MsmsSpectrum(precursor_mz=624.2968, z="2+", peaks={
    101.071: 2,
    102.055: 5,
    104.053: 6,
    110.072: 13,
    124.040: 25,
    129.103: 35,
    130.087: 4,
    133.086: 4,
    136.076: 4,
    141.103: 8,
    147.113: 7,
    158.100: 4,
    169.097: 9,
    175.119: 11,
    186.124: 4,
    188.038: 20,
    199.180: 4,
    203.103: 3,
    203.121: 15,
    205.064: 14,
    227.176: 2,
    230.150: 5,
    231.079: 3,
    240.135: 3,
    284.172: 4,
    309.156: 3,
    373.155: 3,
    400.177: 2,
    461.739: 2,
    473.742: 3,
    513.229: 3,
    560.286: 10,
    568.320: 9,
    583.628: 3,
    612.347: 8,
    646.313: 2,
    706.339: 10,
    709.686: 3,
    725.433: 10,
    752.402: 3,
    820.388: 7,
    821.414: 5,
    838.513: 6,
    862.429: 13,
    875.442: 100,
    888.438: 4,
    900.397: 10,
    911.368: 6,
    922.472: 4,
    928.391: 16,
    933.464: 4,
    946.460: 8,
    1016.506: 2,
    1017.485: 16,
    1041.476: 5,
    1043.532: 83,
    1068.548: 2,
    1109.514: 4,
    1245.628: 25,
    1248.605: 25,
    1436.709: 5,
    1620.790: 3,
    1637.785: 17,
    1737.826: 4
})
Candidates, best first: {"GM[+15.9949]PAPM[+31.9898]QGAALR": 0.40}
Observed mass: 1246.579 Da
Annotated peaks: 175.119: y(1), 875.442: y(8), 473.742: y(9)^2, 1043.532: y(10), 205.064: b(2), 373.155: b(4), 309.156: b(4)-64, 101.071: immonium Q, 104.053: immonium M

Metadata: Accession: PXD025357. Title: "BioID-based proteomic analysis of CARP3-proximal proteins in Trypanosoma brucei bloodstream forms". Species sampled: Trypanosoma brucei. Cleavage enzyme: trypsin. Instrument: Q Exactive. Fragments with a clear isotope pattern were recalculated as singly charged ions.